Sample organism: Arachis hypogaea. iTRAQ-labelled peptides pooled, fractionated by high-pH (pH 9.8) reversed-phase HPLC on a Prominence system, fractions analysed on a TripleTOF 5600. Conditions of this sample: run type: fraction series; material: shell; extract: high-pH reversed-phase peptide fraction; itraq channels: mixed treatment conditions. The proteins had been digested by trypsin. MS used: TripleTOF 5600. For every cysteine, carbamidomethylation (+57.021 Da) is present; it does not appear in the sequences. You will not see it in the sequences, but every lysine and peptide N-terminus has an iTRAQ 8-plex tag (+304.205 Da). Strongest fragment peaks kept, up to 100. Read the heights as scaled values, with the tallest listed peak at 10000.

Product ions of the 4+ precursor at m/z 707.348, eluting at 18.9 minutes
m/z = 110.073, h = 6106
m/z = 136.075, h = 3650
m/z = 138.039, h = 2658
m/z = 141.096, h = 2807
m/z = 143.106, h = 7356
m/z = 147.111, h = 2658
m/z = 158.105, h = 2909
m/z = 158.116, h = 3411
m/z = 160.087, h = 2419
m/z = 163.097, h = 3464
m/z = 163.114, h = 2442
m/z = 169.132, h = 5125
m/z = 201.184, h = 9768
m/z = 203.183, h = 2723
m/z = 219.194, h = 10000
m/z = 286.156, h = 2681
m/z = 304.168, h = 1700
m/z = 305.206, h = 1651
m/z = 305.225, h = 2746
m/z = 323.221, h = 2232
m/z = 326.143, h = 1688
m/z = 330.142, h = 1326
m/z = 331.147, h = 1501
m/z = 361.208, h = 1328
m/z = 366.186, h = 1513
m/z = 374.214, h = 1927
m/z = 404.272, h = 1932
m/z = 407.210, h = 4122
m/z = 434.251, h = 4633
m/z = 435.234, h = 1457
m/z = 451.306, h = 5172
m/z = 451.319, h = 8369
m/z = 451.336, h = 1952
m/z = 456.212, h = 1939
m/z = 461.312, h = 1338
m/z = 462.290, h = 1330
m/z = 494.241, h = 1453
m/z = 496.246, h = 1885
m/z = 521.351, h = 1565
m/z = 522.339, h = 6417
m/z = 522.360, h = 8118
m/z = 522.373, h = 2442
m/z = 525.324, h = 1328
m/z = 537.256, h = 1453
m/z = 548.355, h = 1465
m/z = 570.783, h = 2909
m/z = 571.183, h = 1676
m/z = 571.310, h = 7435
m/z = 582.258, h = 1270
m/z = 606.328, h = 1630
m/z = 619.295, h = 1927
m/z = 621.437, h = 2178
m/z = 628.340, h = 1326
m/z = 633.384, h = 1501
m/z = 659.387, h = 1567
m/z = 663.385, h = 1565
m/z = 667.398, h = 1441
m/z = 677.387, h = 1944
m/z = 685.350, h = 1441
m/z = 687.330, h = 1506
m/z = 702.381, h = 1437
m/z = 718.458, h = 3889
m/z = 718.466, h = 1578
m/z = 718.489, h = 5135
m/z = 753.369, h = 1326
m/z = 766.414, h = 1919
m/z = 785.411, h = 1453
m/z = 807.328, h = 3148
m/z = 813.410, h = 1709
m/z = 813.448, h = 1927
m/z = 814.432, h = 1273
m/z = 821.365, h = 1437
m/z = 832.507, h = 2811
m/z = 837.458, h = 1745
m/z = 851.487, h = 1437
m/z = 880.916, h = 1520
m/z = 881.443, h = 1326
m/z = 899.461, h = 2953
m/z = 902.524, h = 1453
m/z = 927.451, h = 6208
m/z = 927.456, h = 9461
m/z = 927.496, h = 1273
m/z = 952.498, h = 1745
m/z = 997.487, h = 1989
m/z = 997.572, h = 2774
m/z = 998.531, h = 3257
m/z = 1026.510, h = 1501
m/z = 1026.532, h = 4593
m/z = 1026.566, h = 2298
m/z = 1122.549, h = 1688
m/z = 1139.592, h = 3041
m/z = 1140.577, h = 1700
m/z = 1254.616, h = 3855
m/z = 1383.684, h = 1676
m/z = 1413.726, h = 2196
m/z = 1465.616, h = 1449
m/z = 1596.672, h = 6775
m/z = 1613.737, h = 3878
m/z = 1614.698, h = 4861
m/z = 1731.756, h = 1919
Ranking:
* EHGGQNVNNEDDFFSNPVAK [confident]
Modifications: only the fixed ones
Calculated mass: 2825.3830 Da
Intensity explained: 33%
Bond coverage: 14 of 19
Neutral mass: 2825.363 Da
Fragment ions: 927.456: b6 | 451.319: y1 | 522.360: y2 | 571.310: b2 | 1596.672: b12-NH3 | 110.073: H immonium | 434.251: b1 | 1026.532: b7 | 407.210: b5++ | 1613.737: b12 | 1254.616: b9 | 998.531: a7 | 899.461: a6 | 570.783: b8++ | 832.507: y5 | 286.156: b2++ | 619.295: b9-NH3++ | 813.410: b5 | 1140.577: b8 | 1122.549: b8-H2O | 718.466: y4 | 902.524: y6-NH3 | 685.350: b4 | 628.340: b3